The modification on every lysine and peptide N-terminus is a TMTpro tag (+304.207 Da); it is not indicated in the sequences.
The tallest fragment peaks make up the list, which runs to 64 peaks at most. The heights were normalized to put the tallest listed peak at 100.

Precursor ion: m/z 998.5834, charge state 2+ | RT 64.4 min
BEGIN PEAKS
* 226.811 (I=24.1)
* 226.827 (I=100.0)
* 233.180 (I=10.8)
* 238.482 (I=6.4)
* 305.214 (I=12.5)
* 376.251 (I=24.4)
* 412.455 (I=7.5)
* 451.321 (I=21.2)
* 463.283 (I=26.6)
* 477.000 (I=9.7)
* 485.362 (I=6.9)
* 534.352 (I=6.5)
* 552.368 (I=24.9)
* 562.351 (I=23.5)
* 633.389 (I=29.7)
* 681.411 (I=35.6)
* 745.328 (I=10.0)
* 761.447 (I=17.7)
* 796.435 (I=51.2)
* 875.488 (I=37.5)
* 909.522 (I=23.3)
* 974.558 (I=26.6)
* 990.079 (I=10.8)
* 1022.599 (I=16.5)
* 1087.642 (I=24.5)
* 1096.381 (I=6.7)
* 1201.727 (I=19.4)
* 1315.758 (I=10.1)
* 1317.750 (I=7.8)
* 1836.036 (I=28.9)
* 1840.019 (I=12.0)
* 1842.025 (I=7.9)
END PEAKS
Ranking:
1) ASVAQNVILN(+0.98)ETK, confident, 99%
PTMs: deamidation on N10; Elemental formula: C75[13C]14H152N18[15N]4O28; Precursor mass error: +1.2 ppm; Matched intensity: 61%; Bond coverage: 12 of 12; Protein match: Major outer membrane protein (Bd0427, Q6MQN4); Protein positions: 286-298; Species: Bdellovibrio bacteriovorus; Measured neutral mass: 1995.152 Da
Annotated peaks:
tag ion: 305.21
b1: 376.25
y1: 451.32
b2: 463.28
a3: 534.35
y2: 552.37
b3: 562.35
b4: 633.39
y3: 681.41
b5: 761.45
y4: 796.44
b6: 875.49
y5: 909.52
b7: 974.56
y6: 1022.60
b8: 1087.64
b10: 1315.76

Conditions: Digestion: trypsin. The peptides were measured on Orbitrap Fusion Lumos.